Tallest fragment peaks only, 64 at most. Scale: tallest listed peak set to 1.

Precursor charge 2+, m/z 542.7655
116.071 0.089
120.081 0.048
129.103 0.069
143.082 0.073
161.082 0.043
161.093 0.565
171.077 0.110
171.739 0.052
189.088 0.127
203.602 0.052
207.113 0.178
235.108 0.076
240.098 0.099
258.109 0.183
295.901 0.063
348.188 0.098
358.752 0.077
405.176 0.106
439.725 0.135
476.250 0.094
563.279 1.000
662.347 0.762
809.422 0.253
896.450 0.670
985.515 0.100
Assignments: 348.188 is y3+, 476.250 is y4+, 563.279 is y5+, 662.347 is y6+, 809.422 is y7+, 896.450 is y8+, 189.088 is b2+, 129.103 is y1-H2O+, 439.725 is y8-H2O++, 171.077 is b2-H2O+, 258.109 is b3-H2O+, 405.176 is b4-H2O+, 161.093 is a2+, 207.113 is SF-CO internal, 235.108 is SF internal, 120.081 is imm F
Putative peptide: TSSFVSQSNK (prob. 99%)
Molecular formula: C45H73N13O18; Calculated monoisotopic mass: 1083.5197 Da; Precursor error: -3.0 ppm; Protein: Polyglutamylase complex subunit TTLL1 (TTLL1, O95922); Species: Homo sapiens; Precursor neutral mass: 1083.516 Da; Order not fixed by the main ion series: T1-S2, S8-K10

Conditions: The biological material was derived from Homo sapiens. Digestion of the proteins employed trypsin. Acquired with HCD fragmentation.